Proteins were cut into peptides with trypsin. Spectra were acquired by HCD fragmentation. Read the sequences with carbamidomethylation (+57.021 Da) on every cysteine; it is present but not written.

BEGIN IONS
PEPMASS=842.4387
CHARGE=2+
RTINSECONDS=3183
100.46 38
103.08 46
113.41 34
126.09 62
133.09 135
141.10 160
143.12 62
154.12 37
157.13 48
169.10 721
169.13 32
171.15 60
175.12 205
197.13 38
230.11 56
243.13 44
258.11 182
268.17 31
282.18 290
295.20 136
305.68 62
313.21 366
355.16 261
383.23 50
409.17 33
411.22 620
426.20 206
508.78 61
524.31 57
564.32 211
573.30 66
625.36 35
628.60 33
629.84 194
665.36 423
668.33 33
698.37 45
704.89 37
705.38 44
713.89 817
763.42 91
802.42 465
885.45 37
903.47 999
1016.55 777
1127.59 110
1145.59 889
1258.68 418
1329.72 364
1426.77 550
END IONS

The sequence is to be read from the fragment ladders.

With a charge of 2+, the precursor at m/z 842.4387 amounts to 1682.863 Da as a neutral molecule.

y ladder as read from the C-terminus, with water plus a proton (19.018) as the base:
y1 175.12: +156.10 = R
y ion 564.32: +389.20 = a stretch of undetermined residues
y ion 665.36: +101.04 = T
y ion 802.42: +137.06 = H
y ion 903.47: +101.05 = T
y ion 1016.55: +113.08 = L/I
y ion 1145.59: +129.04 = E
y ion 1258.68: +113.09 = L/I
y ion 1329.72: +71.04 = A
y ion 1426.77: +97.05 = P
Intact peptide (MH+) less the final y ion: 257.10 = maybe A + W, or C(+57.02) + P, or E + Q; order not shown

The b-ion series, read from the N-terminus, with a start of 1.007 (one proton):
b2 258.11: +257.10 = maybe A + W, or C(+57.02) + P, or E + Q; order not shown
b3 355.16: +97.05 = P
b4 426.20: +71.04 = A
b6 668.33: +242.13 = maybe E + L/I, or K + N; order not shown

Result: [gap 257.10]PALELTHT[gap 389.20]R, incomplete where a mass is shown. Mass does not tell L from I, so L stands for either.

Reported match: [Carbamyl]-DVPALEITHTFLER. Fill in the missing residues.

[Carbamyl]-DV accounts for the 257.10 gap (calc. 257.101).
FLE accounts for the 389.20 gap (calc. 389.195).
Calculated mass 1682.863 Da; observed 1682.863 Da.

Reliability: 0.85
Fragment ions: 175.12 (y1), 564.32 (y4), 665.36 (y5), 802.42 (y6), 903.47 (y7), 1016.55 (y8), 508.78 (y8++), 1145.59 (y9), 573.30 (y9++), 1258.68 (y10), 629.84 (y10++), 1329.72 (y11), 1426.77 (y12), 713.89 (y12++), 763.42 (y13++), 258.11 (b2), 355.16 (b3), 426.20 (b4), 668.33 (b6), 885.45 (y7-H2O), 1127.59 (y9-H2O), 704.89 (y12-H2O++), 230.11 (a2), 141.10 (internal-PA-CO), 169.10 (internal-PA), 169.13 (internal-VP-CO), 197.13 (internal-VP), 243.13 (internal-LE), 268.17 (internal-VPA), 282.18 (internal-PAL), 411.22 (internal-PALE), 524.31 (internal-PALEI), 705.38 (y12-H2O++ isotope)